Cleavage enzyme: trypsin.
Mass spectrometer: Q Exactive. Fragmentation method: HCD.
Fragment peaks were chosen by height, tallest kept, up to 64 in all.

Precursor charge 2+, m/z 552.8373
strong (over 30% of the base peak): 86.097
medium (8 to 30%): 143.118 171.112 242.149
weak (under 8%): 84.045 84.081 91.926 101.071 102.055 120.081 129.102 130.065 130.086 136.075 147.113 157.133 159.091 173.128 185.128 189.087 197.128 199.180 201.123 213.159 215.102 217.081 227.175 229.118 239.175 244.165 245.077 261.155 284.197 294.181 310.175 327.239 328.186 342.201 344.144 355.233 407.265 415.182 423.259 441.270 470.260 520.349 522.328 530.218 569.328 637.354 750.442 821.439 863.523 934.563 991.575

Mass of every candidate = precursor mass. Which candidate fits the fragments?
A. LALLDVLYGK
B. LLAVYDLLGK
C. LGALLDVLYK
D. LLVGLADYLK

C

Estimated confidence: 0.99
Fragment matches: 84.081 imm(K-NH3); 86.097 imm(L/I); 129.102 y1-H2O; 130.086 y1-NH3; 136.075 imm(Y); 143.118 a2; 147.113 y1; 157.133 internal AL-CO; 171.112 b2; 185.128 internal AL; 199.180 internal LL-CO; 201.123 internal LD-CO; 213.159 internal VL; 215.102 internal DV; 227.175 internal LL; 229.118 internal LD; 242.149 b3; 310.175 y2; 327.239 a4; 328.186 internal LDV; 342.201 internal LLD; 355.233 b4; 423.259 y3; 441.270 internal LLDV; 522.328 y4; 637.354 y5; 750.442 y6; 863.523 y7; 934.563 y8; 991.575 y9
Probable co-eluting peptide: IGIADDILFK/2 at m/z 552.82, with 284.197 b3; 294.181 y2; 407.265 y3; 470.260 b5; 520.349 y4; 821.439 y7